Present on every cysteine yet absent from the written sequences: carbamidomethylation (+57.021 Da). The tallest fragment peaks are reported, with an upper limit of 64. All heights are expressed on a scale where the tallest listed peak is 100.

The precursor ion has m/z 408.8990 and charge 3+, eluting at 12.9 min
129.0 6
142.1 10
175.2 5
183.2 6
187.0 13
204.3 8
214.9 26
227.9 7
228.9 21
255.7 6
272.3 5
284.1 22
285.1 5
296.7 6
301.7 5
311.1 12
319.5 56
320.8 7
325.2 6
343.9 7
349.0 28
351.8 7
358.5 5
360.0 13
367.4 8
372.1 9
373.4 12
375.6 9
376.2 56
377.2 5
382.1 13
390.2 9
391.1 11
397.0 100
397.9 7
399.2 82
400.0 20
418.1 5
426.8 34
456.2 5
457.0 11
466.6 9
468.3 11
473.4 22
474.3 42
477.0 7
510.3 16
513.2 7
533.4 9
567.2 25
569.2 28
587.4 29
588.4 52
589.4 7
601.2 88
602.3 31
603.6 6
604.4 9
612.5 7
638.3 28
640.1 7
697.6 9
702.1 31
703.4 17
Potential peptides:
1. RAPGQGALTTPR (confidence 0.99)
PTMs: none
Monoisotopic mass: 1223.6735 Da
Mass error: +1.4 ppm
Bonds covered: 9 of 11
Protein: Chorismate synthase (aroC, A0A2T5IN05)
Protein positions: 47-58
Species: Trichococcus patagoniensis
Neutral mass: 1223.675 Da
Interpreted peaks: 376.2: b8 2+, 319.5: b7 2+, 474.3: y4, 426.8: b9 2+, 587.4: y5, 638.3: b7, 567.2: b6, 284.1: b6 2+, 510.3: b5, 382.1: b4, 468.3: b10-H2O 2+, 367.4: b8-H2O 2+, 255.7: b5 2+, 325.2: b3, 129.0: a1, 456.2: y4-H2O, 175.2: y1, 272.3: y2

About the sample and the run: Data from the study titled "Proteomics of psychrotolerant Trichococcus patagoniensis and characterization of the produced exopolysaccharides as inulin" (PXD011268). This sample is of Trichococcus patagoniensis origin. The sample: strain: DSM 18806T; material: cells; treatment: growth at 30 °C; extract: French press lysate, in-gel tryptic digest; fraction: gel slice c. The sample was digested using trypsin. Instrument: LTQ Orbitrap; fragmentation: CID. Fragment m/z values are accurate only to about 0.5.